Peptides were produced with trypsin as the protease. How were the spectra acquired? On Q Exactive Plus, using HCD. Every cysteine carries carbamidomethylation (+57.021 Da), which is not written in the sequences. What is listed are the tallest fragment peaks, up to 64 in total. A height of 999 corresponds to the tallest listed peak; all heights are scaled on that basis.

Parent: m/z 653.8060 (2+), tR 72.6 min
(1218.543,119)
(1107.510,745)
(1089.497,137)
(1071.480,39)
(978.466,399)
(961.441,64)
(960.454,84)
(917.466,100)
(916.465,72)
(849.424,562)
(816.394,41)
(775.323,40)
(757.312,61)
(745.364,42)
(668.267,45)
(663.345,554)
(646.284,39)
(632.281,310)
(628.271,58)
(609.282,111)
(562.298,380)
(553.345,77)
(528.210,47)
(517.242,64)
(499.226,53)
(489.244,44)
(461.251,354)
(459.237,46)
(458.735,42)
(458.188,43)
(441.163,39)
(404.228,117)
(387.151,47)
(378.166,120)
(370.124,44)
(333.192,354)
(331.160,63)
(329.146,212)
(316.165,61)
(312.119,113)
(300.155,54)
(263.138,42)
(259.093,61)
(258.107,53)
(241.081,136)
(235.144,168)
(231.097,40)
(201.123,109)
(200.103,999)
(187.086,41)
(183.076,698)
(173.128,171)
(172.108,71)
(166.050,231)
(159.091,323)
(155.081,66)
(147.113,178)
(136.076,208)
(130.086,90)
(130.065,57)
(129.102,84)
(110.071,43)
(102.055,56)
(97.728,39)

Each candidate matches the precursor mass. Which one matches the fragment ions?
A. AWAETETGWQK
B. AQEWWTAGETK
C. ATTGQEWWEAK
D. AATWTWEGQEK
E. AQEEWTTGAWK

Candidate E. In terms of matched b and y ions, the counts are 4 for A, 5 for B, 3 for C, 1 for D and 12 for E.

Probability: 0.99
Peak assignments:
y_1+	147.113
y_2+	333.192
y_3+	404.228
y_4+	461.251
y_5+	562.298
y_6+	663.345
y_7+	849.424
y_8+	978.466
y_9+	1107.510
b_2+	200.103
b_3+	329.146
b_4+	458.188
y_1-H2O+	129.102
y_1-NH3+	130.086
y_2-NH3+	316.165
y_8-H2O+	960.454
y_8-NH3+	961.441
y_9-H2O+	1089.497
y_10-NH3+	1218.543
y_10-H2O++	609.282
b_2-NH3+	183.076
b_3-NH3+	312.119
b_4-NH3+	441.163
a_2+	172.108
internal EE-CO	231.097
internal EE-H2O	241.081
internal QE	258.107
internal EE	259.093
internal TTGA	331.160
internal QEE	387.151
immonium E	102.055
immonium W	159.091